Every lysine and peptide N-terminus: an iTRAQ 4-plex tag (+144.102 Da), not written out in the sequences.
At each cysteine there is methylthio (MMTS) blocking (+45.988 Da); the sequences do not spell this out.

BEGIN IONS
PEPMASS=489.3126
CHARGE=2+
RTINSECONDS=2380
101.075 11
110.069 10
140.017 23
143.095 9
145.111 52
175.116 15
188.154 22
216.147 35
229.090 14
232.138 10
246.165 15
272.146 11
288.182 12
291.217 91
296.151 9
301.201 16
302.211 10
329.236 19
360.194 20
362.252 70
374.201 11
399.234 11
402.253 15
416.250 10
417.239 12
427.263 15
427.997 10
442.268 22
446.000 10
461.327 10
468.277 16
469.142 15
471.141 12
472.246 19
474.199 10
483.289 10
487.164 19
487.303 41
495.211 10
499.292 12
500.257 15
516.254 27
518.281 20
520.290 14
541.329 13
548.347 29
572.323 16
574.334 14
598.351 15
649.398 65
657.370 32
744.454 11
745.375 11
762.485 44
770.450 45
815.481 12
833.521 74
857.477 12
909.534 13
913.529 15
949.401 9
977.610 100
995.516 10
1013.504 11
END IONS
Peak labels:
291.217,y1
362.252,y2
649.398,y5
145.111,whole tag
762.485,y6
216.147,b1
548.347,y4
188.154,a1
329.236,b2
499.292,b4-H2O
461.327,y3
Candidates, best first: {"ALTSVAK": "99%"}
Mods: only the fixed ones | Backbone bonds with an ion: 6 of 6 | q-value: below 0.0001 | Protein: Chaperone protein HtpG (htpG, B5EQZ5) | Organism: Acidithiobacillus ferrooxidans

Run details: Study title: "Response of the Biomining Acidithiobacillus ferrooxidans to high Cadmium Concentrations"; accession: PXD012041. Source species: Acidithiobacillus ferrooxidans ATCC 53993. Sample details: strain: ATCC 53993; material: cells; itraq mix: control (114), adapted to 100 mM CdSO4 (115), 60 min shock in 75 mM CdSO4 (116). Peptides were generated by digestion with trypsin. Acquisition instrument: TripleTOF 5600.